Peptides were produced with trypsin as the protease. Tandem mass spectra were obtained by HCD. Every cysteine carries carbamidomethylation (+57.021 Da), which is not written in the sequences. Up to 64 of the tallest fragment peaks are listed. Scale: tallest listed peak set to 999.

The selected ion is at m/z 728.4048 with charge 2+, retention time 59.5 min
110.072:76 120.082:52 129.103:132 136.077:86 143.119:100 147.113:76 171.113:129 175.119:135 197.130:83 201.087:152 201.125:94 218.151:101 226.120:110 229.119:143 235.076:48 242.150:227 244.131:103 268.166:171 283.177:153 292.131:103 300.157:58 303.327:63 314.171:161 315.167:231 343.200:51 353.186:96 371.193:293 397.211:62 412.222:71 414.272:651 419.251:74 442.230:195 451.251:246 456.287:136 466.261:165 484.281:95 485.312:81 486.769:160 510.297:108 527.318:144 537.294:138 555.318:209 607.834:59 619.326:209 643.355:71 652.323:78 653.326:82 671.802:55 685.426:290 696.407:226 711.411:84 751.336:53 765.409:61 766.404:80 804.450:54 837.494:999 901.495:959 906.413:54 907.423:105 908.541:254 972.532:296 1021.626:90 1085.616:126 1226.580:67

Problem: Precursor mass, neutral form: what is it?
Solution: Neutral mass: 1454.795 Da; formula: (m/z − 1.00728) × 2.

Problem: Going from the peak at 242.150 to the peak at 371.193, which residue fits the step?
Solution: A residue mass of 129.043, that of glutamate (E), matches the observed gap of 129.043.

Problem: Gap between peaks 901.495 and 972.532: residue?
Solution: The gap amounts to 71.037; the matching residue is alanine (A) at residue mass 71.037.

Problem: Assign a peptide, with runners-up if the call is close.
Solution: GLAELAPGKPVTM[Oxidation]R (prob. 0.99)

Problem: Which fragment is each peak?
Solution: a(2) (143.12), b(2) (171.11), y(1) (175.12), internal-PV (197.13), internal-AE (201.09), internal-VT (201.13), internal-APG (226.12), b(3) (242.15), internal-PGK (283.18), internal-LAE (314.17), a(4) (343.20), b(4)-H2O (353.19), b(4) (371.19), b(9)^2+ (419.25), y(8)^2+ (451.25), b(5) (484.28), y(9)^2+ (486.77), a(6) (527.32), b(6) (555.32), y(11)^2+ (607.83), y(5) (619.33), y(12)^2+ (643.36), p-CH4SO^2+ (696.41), y(7) (804.45), b(9) (837.49), y(8) (901.50), y(9) (972.53), y(10) (1085.62)

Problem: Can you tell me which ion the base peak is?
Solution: It is b(9) at m/z 837.494: the first 9 residues (GLAELAPGK), charge 1+.

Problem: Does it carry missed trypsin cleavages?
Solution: No missed cleavages.

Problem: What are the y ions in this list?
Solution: y1, y5, y7, y8, y9, y10, y11 and y12.